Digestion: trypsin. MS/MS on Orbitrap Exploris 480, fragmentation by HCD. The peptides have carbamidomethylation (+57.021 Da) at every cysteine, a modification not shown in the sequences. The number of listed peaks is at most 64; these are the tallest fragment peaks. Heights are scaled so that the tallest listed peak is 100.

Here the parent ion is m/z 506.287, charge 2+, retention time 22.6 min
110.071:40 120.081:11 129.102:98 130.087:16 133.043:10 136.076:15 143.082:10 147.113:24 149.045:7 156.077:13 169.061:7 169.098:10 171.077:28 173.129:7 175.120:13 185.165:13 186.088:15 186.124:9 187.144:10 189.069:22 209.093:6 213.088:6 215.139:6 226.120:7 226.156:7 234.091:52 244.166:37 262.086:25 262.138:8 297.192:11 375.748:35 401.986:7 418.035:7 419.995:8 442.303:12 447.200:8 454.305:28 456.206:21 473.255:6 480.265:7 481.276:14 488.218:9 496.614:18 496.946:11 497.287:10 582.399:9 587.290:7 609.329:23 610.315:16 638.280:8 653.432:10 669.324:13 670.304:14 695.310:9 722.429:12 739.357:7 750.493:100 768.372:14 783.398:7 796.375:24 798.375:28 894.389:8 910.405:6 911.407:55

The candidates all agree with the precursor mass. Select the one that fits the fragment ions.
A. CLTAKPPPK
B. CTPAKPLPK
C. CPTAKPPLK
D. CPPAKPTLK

B

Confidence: high
Peak annotations: 129.102 y1-H2O; 130.087 y1-NH3; 133.043 a1; 147.113 y1; 226.156 y2-H2O; 234.091 a2; 244.166 y2; 262.086 b2; 297.192 internal-PAK; 375.748 y7++; 454.305 y4; 497.287 parent-H2O++; 582.399 y5; 653.432 y6; 750.493 y7